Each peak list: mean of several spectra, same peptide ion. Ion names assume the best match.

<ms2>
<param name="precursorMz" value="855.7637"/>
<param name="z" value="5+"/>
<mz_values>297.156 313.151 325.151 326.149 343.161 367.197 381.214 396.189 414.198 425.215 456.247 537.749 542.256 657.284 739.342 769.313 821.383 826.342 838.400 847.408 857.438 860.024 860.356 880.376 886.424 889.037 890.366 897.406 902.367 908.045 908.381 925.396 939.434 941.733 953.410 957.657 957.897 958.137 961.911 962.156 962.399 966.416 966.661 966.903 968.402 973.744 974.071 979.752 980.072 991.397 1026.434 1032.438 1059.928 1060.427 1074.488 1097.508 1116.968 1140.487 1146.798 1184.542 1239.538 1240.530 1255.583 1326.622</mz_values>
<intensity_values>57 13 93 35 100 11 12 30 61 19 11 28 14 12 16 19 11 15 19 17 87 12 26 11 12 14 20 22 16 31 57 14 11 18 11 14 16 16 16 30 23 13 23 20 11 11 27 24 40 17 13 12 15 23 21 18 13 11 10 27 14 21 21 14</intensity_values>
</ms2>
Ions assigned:
| m/z | ion |
|---|---|
| 542.256 | y4 |
| 657.284 | y5 |
| 886.424 | y7 |
| 1074.488 | y9 |
| 537.749 | y9++ |
| 890.366 | y16++ |
| 991.397 | y18++ |
| 1059.928 | y19++ |
| 860.024 | y24+++ |
| 889.037 | y25+++ |
| 908.045 | y26+++ |
| 941.733 | y27+++ |
| 343.161 | b3 |
| 414.198 | b4 |
| 739.342 | b7 |
| 838.400 | b8 |
| 325.151 | b3-H2O |
| 396.189 | b4-H2O |
| 821.383 | b8-NH3 |
| 326.149 | internal-PNN |
| 425.215 | internal-PNNV |
| 860.356 | y24+++ 13C |
| 908.381 | y26+++ 13C |
| 1060.427 | y19++ 13C |
Putative IDs:
#1 ENVAPNNVDNN[Deamidated]GVNTGSGGTMLHSDGSSMNNDGMTKDEEHK, probability 0.70
#2 ENVAPNNVDN[Deamidated]NGVNTGSGGTMLHSDGSSMNNDGMTKDEEHK, probability 0.10
#3 ENVAPNNVDNNGVN[Deamidated]TGSGGTMLHSDGSSMNNDGMTKDEEHK, probability 0.05
Positional isomers that this scan does not fully resolve.
Organism: Escherichia coli

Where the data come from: The sample was prepared from Escherichia coli. The data were collected using HCD fragmentation.